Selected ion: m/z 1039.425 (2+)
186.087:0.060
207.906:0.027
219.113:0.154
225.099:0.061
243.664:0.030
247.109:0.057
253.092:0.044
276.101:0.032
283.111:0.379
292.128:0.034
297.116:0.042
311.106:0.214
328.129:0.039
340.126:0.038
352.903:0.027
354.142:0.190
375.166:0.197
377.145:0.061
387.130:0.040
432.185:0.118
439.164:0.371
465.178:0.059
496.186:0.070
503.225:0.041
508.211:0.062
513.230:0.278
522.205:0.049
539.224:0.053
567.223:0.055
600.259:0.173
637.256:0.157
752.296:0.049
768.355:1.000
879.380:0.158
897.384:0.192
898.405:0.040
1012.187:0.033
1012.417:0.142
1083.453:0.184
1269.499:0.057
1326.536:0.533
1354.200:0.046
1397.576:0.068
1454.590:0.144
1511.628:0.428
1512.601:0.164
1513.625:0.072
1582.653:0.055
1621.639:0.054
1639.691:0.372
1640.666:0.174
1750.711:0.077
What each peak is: 513.230: y4+; 600.259: y5+ +S; 768.355: y7+ +PA; 897.384: y8+ +E; 1012.417: y9+ +D; 1083.453: y10+ +A; 1269.499: y12+ +GE; 1326.536: y13+ +G; 1397.576: y14+ +A; 1454.590: y15+ +G; 1511.628: y16+ +G; 1582.653: y17+ +A; 1639.691: y18+ +G; 311.106: b2+ +M(ox)Y; 439.164: b3+ +Q; 496.186: b4+ +G; 567.223: b5+ +A; 752.296: b8+ +GGA; 879.380: y8-H2O+; 1750.711: y19-NH3+; 247.109: b2-CH4SO+; 375.166: b3-CH4SO+; 432.185: b4-CH4SO+; 503.225: b5-CH4SO+; 283.111: a2+; 539.224: a5+; 186.087: internal QG; 225.099: internal SH; 253.092: internal HD; 292.128: internal YQ; 340.126: internal SHD; 508.211: internal PASHD; 637.256: internal PASHDE
Match: M(ox)YQGAGGAGGEADEPASHDEL, probability 0.99
Modified residues: oxidation on M1; Monoisotopic mass: 2076.8331 Da; Cleavages seen: 14 of 20; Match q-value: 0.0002

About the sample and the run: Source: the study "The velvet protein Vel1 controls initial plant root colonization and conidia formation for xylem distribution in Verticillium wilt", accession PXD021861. Sample source (organism): Verticillium dahliae JR2. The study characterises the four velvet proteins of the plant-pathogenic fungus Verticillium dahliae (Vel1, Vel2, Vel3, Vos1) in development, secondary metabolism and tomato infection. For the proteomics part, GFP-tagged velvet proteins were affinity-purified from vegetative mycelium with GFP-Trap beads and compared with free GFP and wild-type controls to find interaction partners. Sample details: strain: JR2; material: mycelium; medium: potato dextrose medium; time: 72 h growth; extract: GFP-Trap affinity pull-down. The enzyme used for digestion was trypsin. The instrument used was Q Exactive HF. Multiply charged fragments may be listed at their singly charged m/z, since the data were charge-deconvoluted.